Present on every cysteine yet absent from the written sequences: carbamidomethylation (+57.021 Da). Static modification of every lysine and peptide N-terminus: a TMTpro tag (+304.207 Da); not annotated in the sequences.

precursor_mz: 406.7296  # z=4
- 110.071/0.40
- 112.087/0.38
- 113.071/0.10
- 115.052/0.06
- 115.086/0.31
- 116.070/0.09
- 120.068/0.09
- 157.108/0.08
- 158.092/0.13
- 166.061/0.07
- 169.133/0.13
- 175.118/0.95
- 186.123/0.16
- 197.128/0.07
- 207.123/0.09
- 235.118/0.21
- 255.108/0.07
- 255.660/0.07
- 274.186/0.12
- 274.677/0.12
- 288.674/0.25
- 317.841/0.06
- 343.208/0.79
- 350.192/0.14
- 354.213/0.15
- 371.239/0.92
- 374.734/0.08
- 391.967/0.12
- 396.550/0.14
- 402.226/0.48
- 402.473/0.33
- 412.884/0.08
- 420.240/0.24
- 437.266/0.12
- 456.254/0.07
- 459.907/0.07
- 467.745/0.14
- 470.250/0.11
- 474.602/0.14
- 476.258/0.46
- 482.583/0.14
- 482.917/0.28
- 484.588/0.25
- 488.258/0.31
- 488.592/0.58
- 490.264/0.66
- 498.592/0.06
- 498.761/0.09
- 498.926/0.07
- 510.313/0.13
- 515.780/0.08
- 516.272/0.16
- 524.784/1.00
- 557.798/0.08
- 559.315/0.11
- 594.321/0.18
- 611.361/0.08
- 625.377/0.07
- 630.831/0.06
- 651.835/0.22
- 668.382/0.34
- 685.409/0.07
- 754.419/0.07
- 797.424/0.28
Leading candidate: DRPHEGTRPVR
Probability: 0.99
Modified residues: only the fixed ones; Formula: C62[13C]7H115N23[15N]2O20; Theoretical neutral mass: 1622.8926 Da; Error: -2.0 ppm; Matched intensity: 67%; Backbone bonds with an ion: 8 of 10; Source protein: Coronin-1A (CORO1A, P31146); Position in protein: 215-225; Stretches of unproven order: H4-E5, T7-R8
Assignments:
imm H: 110.07
imm R-NH3: 112.09
y1-H2O: 157.11
y1-NH3: 158.09
int PV-CO: 169.13
y1: 175.12
y3++: 186.12
int PV: 197.13
int PH-CO: 207.12
int PH: 235.12
y4-NH3++: 255.66
y2: 274.19
b2++: 288.67
y8+++: 317.84
y6++: 343.21
y9+++: 350.19
y3-NH3: 354.21
y3: 371.24
y10+++: 402.23
p-NH3++++: 402.47
b1: 420.24
y8-NH3++: 467.75
b5++: 470.25
y8++: 476.26
b6++: 498.76
y4-NH3: 510.31
y9-H2O++: 515.78
y9-NH3++: 516.27
y9++: 524.78
b2-NH3: 559.32
y10-NH3++: 594.32
y5-NH3: 611.36
y6-NH3: 668.38
y6: 685.41
y7-NH3: 797.42

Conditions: Source species: Homo sapiens. Protease used: trypsin. Acquired on Orbitrap Exploris 480 with HCD.